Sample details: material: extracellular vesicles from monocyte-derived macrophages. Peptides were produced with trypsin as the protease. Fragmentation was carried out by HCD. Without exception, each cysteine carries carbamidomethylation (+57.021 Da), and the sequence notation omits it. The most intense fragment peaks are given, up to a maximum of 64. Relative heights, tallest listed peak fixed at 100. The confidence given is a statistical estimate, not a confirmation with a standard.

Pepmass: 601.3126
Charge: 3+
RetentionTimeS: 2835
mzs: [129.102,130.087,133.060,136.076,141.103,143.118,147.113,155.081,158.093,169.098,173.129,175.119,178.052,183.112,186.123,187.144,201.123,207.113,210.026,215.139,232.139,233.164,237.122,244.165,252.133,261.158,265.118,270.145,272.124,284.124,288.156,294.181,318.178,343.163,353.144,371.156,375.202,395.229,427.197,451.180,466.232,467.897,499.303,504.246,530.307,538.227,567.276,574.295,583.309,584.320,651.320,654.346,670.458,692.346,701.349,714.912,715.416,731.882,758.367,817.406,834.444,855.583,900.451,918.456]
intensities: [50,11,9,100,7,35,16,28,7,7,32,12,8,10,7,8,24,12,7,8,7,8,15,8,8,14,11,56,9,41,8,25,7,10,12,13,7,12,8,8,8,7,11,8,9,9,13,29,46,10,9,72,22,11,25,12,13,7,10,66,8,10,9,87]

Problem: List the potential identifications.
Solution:
#1 LSSIPGESLTYASTTFK (prob. 0.99)

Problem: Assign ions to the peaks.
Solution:
| m/z | ion |
|---|---|
| 129.102 | y1-H2O |
| 130.087 | y1-NH3 |
| 136.076 | immonium Y |
| 147.113 | y1 |
| 155.081 | int(PG) |
| 173.129 | a2 |
| 183.112 | b2-H2O |
| 187.144 | int(LT-CO) |
| 201.123 | b2 |
| 215.139 | int(LT) |
| 237.122 | int(TY-CO) |
| 265.118 | int(TY) |
| 270.145 | b3-H2O |
| 284.124 | int(PGE) |
| 288.156 | b3 |
| 294.181 | y2 |
| 371.156 | int(PGES) |
| 395.229 | y3 |
| 583.309 | y5 |
| 654.346 | y6 |
| 692.346 | y13-H2O²⁺ |
| 701.349 | y13²⁺ |
| 817.406 | y7 |
| 900.451 | y8-H2O |
| 918.456 | y8 |

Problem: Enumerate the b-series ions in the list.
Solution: b2 and b3.